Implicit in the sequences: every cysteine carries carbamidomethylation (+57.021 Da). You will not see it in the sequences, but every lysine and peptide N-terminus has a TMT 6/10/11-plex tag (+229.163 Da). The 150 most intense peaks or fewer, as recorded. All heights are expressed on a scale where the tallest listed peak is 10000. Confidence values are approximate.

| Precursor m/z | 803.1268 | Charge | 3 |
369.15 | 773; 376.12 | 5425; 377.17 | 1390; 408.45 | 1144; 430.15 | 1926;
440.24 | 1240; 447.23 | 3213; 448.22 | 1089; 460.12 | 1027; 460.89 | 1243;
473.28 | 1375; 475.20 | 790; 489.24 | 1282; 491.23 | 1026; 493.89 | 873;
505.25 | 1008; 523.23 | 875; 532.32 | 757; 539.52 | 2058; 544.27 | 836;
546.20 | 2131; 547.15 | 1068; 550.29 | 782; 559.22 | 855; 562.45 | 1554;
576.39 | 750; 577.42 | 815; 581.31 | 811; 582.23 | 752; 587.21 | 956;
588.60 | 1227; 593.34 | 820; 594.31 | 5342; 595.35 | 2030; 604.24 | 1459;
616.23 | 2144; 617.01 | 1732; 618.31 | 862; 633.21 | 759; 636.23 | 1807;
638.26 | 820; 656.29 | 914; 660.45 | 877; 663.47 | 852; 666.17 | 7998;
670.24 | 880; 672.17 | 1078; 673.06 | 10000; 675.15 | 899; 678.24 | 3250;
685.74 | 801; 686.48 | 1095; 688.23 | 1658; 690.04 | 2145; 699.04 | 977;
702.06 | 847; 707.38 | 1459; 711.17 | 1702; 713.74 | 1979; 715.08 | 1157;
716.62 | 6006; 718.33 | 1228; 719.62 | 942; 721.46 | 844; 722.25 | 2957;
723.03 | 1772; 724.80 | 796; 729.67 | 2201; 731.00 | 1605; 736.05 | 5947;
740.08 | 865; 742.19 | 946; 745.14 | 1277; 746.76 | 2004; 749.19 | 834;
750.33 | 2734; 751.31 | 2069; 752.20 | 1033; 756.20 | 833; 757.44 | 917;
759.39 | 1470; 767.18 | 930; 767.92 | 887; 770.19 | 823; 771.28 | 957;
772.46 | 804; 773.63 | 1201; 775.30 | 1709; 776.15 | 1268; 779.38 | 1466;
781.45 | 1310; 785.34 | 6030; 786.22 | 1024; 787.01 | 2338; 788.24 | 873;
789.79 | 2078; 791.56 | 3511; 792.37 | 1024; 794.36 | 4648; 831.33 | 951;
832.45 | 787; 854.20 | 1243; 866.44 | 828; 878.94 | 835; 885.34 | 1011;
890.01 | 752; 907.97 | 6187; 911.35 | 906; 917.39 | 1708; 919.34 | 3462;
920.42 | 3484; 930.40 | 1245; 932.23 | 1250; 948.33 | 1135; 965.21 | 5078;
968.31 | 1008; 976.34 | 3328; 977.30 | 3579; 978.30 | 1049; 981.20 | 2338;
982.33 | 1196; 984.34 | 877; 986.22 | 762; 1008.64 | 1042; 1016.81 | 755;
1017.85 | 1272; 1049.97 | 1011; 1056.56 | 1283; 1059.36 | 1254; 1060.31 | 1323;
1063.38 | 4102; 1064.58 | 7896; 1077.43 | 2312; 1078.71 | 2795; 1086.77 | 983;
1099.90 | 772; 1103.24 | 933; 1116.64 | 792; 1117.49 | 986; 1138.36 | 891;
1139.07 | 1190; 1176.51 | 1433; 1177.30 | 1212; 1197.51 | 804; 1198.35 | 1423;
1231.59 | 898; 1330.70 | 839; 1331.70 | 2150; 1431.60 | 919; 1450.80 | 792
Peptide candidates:
1. PLPVNPTDPAVTGPDIFAK [0.99]
Theoretical neutral mass: 2406.3564 Da
Share of listed intensity explained: 33%
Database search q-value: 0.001
Source protein: Tyrosine-protein phosphatase non-receptor type 23 (PTPN23, Q9H3S7)
Protein's organism: Homo sapiens
Measured neutral mass: 2406.359 Da
Order not fixed by the main ion series: P1-L2, P3-V4, P6-T7, P9-A10, P14-D15
Fragment ions:
- 673.06: y11++
- 666.17: b11++
- 907.97: b16++
- 716.62: b12++
- 736.05: b13-H2O++
- 376.12: y1
- 594.31: y3
- 1063.38: b8
- 919.34: y6
- 976.34: y7
- 447.23: y2
- 750.33: b5
- 1077.43: y8
- 616.23: b10++
- 595.35: y3 isotope
- 636.23: b4
- 707.38: y4
- 1176.51: y9
- 377.17: y1 isotope
- 440.24: b2
- 948.33: b7
- 448.22: y2 isotope
- 1431.60: b12
- 1231.59: b10
- 984.34: y17++
- 618.31: b4-H2O
- 1330.70: b11
- 532.32: b8++
- 1016.81: b18++
- 576.39: y3-H2O

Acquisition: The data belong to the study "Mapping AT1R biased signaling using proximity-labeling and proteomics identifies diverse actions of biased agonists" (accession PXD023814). Sample from Homo sapiens. Experimental condition: material: cells (streptavidin-enriched proximity-labeled proteins); genotype: doxycycline-inducible AT1R-APEX overexpression; extract: biotin-streptavidin enrichment; method: TMT multiplexed labeling, Orbitrap. Peptides were produced with trypsin as the protease. Fragmentation used: CID. Fragments were measured at unit resolution, so match them within 0.5 m/z.